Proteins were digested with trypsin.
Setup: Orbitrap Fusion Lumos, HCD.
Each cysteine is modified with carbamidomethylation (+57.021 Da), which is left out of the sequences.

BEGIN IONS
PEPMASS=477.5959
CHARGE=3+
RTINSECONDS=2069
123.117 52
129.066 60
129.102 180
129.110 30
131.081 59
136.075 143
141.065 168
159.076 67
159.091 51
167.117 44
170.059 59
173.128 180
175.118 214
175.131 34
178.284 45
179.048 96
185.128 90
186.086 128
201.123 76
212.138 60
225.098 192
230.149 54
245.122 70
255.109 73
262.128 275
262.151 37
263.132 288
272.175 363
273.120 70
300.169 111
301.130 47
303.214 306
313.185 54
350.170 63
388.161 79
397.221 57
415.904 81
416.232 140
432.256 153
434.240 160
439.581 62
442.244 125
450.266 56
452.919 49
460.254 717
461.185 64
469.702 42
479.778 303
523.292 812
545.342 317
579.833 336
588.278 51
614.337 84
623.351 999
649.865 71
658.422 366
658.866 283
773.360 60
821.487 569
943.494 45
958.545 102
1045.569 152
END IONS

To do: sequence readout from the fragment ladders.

A neutral mass of 1429.766 Da follows from the precursor at m/z 477.5959 with charge 3+.

With water plus a proton (19.018) as the starting point, the y ladder from the C-terminus reads:
y1 175.118: +156.100 = R
y2 303.214: +128.096 = K
y3 432.256: +129.042 = E
y4 545.342: +113.086 = L/I
y5 658.422: +113.080 = L/I
y6 821.487: +163.065 = Y
y7 958.545: +137.058 = H
y8 1045.569: +87.024 = S
What is left from the last y ion to MH+: 385.20 = a gap of unknown composition

b-ion ladder, read starting at the N-terminus, from a single proton (1.007):
b? 186.086: +185.079 = a gap (could be A + N, or G + Q, in either order)
b? 273.120: +87.034 = S
b? 773.360: +500.240 = a gap of unknown composition

From b 273.120, y 1045.569 and the neutral mass: 113.09 = L/I

The steps fix [185.079]SLSHYLLEKR, where a mass stands for residues that they leave open. Leu and Ile weigh the same, so both are written L.

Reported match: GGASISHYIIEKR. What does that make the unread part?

- GGA: calculated 185.080, observed 185.079
Whole peptide: calculated 1429.768 Da, measured 1429.766.

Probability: 0.99
Ion assignments: {"internal GA": 129.066, "internal AS-CO": 131.081, "imm Y": 136.075, "internal AS-H2O": 141.065, "internal AS": 159.076, "internal SI-CO": 173.128, "y1": 175.118, "b3": 186.086, "internal SI": 201.123, "internal SH": 225.098, "a4": 245.122, "b4-H2O": 255.109, "b4": 273.120, "internal HY": 301.130, "y2": 303.214, "internal SHY": 388.161, "y10³⁺": 415.904, "y3": 432.256, "y11³⁺": 439.581, "y7²⁺": 479.778, "y8²⁺": 523.292, "y4": 545.342, "y9²⁺": 579.833, "y10-H2O²⁺": 614.337, "y10²⁺": 623.351, "y11-H2O²⁺": 649.865, "y5": 658.422, "y11²⁺": 658.866, "b8": 773.360, "y6": 821.487, "y7": 958.545, "y8": 1045.569}